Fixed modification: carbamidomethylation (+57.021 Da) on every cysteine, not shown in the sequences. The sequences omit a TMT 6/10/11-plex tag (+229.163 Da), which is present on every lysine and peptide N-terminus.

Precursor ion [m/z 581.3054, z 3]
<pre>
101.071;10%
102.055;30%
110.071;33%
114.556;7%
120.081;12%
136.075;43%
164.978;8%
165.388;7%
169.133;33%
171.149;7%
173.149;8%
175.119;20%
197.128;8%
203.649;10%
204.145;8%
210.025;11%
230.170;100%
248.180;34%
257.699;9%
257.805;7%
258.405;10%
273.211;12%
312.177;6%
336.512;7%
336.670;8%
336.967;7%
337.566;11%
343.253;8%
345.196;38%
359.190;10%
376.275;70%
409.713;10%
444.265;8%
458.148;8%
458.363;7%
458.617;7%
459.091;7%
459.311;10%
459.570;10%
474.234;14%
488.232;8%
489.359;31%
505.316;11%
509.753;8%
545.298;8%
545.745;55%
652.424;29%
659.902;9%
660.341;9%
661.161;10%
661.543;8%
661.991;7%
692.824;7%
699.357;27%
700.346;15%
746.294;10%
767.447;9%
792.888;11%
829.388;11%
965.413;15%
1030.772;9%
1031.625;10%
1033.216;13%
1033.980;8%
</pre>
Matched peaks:
y1 +K: 376.275
y2 +L: 489.359
y3 +Y: 652.424
y4 +D: 767.447
y9^2: 699.357
b1 +D: 345.196
b4^2 +TRD: 359.190
b6^2 +EE: 488.232
b7^2 +D: 545.745
b4-17: 700.346
b5-17: 829.388
E immonium: 102.055
Y immonium: 136.075
tag ion: 230.170
Possible sequences: {"DTRDEEDYLK": "99%"}
Mods: only the fixed ones
Calculated mass: 1740.8936 Da
Error: +0.4 ppm
Matched intensity: 47%
Bonds covered: 6 of 9
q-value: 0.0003
Protein: Tyrosine-protein phosphatase non-receptor type 13 (Ptpn13, Q64512)
Residues: 248-257
Residues whose order the peaks leave open: T2-D4

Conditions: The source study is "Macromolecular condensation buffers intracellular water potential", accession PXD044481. Source organism: Mus musculus. Proteins were subjected to digestion with trypsin. The peptide ions were fragmented by HCD; the mass spectrometer was Q Exactive.